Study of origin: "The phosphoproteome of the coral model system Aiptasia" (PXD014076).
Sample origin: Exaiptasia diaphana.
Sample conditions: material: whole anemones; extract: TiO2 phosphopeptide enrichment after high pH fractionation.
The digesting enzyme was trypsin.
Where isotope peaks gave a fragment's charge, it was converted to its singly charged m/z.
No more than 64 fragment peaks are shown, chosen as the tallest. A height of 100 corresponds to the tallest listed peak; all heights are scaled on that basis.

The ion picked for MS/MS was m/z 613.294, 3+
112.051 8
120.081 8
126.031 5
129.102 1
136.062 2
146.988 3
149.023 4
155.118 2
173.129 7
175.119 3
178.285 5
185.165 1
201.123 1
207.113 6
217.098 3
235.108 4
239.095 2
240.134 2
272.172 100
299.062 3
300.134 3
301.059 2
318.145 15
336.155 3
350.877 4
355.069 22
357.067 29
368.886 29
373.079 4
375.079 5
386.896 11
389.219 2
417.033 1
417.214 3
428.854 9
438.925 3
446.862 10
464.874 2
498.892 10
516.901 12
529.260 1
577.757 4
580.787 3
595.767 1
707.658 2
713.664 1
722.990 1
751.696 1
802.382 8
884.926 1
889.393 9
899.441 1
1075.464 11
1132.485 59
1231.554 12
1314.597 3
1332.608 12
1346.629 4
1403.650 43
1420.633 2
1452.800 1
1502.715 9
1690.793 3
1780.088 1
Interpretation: FSTVGGESGSADTVRDPR
Reliability: 90%
Runners-up: nothing close
Modifications: none; Elemental formula: C75H120N24O30; Matched intensity: 40%; Bonds covered: 8 of 17; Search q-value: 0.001
Ions assigned:
* 272.172 = y2
* 1403.650 = y14
* 318.145 = b3-H2O
* 1502.715 = y15
* 802.382 = y16²⁺
* 120.081 = Imm-F
* 207.113 = a2
* 1346.629 = y13
* 235.108 = b2
* 417.214 = b4-H2O
* 336.155 = b3
* 1690.793 = y17
* 217.098 = b2-H2O
* 580.787 = y11²⁺
* 175.119 = y1